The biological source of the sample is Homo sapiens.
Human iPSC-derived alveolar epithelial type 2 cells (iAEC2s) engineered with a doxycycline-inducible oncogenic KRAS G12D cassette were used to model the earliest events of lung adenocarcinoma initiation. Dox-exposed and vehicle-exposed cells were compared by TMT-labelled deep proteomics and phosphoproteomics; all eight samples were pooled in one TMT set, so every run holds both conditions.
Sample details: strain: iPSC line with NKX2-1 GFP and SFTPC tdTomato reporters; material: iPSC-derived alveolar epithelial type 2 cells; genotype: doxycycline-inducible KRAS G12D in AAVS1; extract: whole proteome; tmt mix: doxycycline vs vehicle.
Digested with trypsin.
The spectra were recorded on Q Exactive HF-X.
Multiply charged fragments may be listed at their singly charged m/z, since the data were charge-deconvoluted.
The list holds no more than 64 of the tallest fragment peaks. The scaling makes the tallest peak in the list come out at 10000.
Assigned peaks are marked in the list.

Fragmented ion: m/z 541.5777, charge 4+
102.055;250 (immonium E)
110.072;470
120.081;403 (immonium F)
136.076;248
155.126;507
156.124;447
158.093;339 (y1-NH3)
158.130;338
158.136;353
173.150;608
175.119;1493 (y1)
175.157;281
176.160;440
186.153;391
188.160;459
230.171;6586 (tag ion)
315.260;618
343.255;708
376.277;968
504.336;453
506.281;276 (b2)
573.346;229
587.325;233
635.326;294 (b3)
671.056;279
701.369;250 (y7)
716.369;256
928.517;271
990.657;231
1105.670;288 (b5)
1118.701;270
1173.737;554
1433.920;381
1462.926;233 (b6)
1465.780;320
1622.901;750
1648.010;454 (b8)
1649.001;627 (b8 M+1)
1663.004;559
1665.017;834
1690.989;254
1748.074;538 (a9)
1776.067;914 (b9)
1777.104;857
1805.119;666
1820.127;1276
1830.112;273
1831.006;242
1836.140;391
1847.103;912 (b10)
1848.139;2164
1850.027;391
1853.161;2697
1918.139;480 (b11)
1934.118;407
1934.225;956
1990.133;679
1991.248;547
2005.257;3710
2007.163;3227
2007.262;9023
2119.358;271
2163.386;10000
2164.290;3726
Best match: [TMT6plex]-FEEIK[TMT6plex]K[TMT6plex]ANQAAAR
Conf.: fairly high, 90%
Error: +1.7 ppm | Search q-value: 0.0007 | Neutral mass: 2162.282 Da